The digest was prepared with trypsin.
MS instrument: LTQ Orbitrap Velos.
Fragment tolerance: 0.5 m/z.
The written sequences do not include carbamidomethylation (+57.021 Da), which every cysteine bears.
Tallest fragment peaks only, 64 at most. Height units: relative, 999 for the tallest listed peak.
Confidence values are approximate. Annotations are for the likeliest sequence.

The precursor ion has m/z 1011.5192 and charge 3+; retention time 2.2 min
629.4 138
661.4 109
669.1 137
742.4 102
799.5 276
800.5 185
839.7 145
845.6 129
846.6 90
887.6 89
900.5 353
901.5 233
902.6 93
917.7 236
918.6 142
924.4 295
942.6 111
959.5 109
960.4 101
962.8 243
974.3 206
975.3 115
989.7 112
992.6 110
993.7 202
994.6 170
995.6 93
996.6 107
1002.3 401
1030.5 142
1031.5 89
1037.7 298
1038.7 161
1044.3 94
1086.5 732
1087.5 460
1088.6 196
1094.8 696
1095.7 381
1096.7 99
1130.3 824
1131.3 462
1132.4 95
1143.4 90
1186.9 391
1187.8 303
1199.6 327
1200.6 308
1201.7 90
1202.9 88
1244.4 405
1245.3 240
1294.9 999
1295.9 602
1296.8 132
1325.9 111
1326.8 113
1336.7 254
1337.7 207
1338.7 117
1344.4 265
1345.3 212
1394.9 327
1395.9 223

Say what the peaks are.
629.4 y5
742.4 y6
799.5 y7
900.5 y8
1086.5 y9
1199.6 y10
1336.7 y11
839.7 y14 2+
1002.3 y17 2+
1037.7 y18 2+
1094.8 y19 2+
1130.3 y20 2+
1186.9 y21 2+
1244.4 y22 2+
1294.9 y23 2+
1344.4 y24 2+
1394.9 y25 2+
661.4 b6
959.5 b9
1030.5 b10
917.7 b17 2+
974.3 b18 2+
1202.9 b22 2+
901.5 y8 13C
1031.5 b10 13C
1087.5 y9 13C
1200.6 y10 13C
1337.7 y11 13C

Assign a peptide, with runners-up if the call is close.
FPTVTDLANAPLDEVLHLWTGLGYYAR
P(correct): 0.99

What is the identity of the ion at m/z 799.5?
Peak at m/z 799.5, assigned y7: the last 7 residues (GLGYYAR), charge 1+.

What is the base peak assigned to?
What appears at m/z 1294.9 is y23 2+, namely the last 23 residues (TDLANAPLDEVLHLWTGLGYYAR), charge 2+.

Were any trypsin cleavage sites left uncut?
No.

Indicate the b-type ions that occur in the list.
b6, b9, b10, b17, b18 and b22.